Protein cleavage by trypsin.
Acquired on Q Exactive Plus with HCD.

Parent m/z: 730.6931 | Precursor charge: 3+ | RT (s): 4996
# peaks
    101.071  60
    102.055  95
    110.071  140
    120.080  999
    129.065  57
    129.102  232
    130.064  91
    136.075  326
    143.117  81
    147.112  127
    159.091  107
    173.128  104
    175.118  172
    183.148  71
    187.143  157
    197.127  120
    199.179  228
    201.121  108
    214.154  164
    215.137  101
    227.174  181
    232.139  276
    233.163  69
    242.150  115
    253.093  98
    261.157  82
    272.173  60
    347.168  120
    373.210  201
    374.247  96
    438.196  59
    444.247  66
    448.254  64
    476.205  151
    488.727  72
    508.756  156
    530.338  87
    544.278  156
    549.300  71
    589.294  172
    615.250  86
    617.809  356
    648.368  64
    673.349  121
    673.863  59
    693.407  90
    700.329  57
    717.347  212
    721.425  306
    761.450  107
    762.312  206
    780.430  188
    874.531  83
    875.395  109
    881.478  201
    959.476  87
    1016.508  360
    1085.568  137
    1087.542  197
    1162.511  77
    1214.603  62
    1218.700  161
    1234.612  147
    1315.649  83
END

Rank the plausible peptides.
DHFSQFITEGFTSYLK[GG]R (99%)

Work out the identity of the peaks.
m/z 101.07: imm. Q
m/z 102.06: imm. E
m/z 110.07: imm. H
m/z 120.08: imm. F
m/z 136.08: imm. Y
m/z 175.12: y1+
m/z 253.09: b2+
m/z 488.73: b8++
m/z 530.34: y3+
m/z 615.25: b5+
m/z 693.41: y4+
m/z 762.31: b6+
m/z 780.43: y5+
m/z 875.40: b7+
m/z 881.48: y6+
m/z 1085.57: y8+
m/z 1162.51: b10+
m/z 1214.60: y9+
m/z 1315.65: y10+
Likely also present: QLSSGLLLVTGPFK, charge 2, m/z 730.43; its peaks: y1+ 147.11, b2+ 242.15, y4+ 448.25, y5+ 549.30, y6+ 648.37, y7+ 761.45, y8+ 874.53, y12+ 1218.70